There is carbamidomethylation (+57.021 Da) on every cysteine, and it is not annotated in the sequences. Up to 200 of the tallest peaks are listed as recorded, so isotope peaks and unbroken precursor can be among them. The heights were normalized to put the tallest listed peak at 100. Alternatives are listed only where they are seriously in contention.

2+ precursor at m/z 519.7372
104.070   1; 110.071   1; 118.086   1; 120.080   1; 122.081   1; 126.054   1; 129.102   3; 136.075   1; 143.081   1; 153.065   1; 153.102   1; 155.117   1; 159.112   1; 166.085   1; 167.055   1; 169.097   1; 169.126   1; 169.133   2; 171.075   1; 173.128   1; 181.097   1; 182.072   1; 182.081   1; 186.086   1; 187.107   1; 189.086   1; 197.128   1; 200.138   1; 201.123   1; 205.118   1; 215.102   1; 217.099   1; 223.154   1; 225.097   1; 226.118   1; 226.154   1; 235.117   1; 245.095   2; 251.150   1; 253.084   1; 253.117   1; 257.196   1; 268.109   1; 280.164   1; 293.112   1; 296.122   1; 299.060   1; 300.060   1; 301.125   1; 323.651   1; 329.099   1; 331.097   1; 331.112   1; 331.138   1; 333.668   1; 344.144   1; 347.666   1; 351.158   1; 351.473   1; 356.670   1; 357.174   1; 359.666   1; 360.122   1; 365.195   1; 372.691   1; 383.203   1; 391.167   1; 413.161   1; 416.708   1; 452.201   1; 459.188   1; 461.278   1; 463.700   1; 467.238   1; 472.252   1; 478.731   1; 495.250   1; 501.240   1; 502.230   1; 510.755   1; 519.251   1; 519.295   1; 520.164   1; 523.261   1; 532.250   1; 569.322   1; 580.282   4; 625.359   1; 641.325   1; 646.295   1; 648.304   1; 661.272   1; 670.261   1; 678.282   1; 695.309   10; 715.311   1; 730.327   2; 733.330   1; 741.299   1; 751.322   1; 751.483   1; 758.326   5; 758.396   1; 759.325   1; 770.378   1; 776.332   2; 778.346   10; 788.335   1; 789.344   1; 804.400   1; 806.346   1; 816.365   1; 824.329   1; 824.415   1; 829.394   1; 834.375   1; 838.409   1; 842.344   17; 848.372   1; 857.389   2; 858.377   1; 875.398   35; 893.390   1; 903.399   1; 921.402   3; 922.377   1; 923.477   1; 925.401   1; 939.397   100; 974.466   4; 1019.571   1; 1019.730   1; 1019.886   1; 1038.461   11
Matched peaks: 182.08 = y(1) +Y | 253.12 = y(2) +A | 523.26 = y(4) +RN | 580.28 = y(5) +G | 695.31 = y(6) +D | 842.34 = y(7) +M(ox) | 939.40 = y(8) +P | 197.13 = b(2) +VP | 459.19 = b(4) +M(ox)D | 857.39 = b(8) | 678.28 = y(6)-NH3 | 778.35 = y(7)-CH4SO | 824.33 = y(7)-H2O | 413.16 = y(7)-NH3 2+ | 875.40 = y(8)-CH4SO | 922.38 = y(8)-NH3 | 280.16 = b(3)-CH4SO | 169.13 = a(2) | 829.39 = a(8) | 1038.46 = prec | 186.09 = internal NA | 217.10 = internal PM(ox)-CO | 245.10 = internal PM(ox) | 360.12 = internal PM(ox)D | 136.08 = imm. Y
Proposed sequence: VPM(ox)DGRNAY
How sure: confident, 99%
PTMs: oxidation on M3
Molecular formula: C43H67N13O15S
Monoisotopic mass: 1037.4600 Da
Mass error: -0.2 ppm
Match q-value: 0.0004
Precursor neutral mass: 1037.460 Da
Stretches of unproven order: R6-N7

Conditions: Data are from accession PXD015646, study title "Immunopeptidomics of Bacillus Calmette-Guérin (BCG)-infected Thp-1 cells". PMA-differentiated THP-1 cells infected with BCG-GFP; lysis, immunoprecipitation with W6/32 (HLA class I), acid elution, RP-HPLC cleanup into two pooled fractions (odd/even); nanoLC-MS/MS on Orbitrap Fusion Lumos, HCD, searched with no enzyme specificity. Recorded for this sample: organism: Homo sapiens infected with Mycobacterium bovis BCG; strain: THP-1; material: macrophage-like cells (PMA-differentiated); treatment: infection with BCG-GFP; extract: HLA class I-bound peptides (W6/32 immunoprecipitation); fraction: pooled odd HPLC fractions. These peptides were analyzed without prior protease digestion. The mass spectrometer was Orbitrap Fusion Lumos.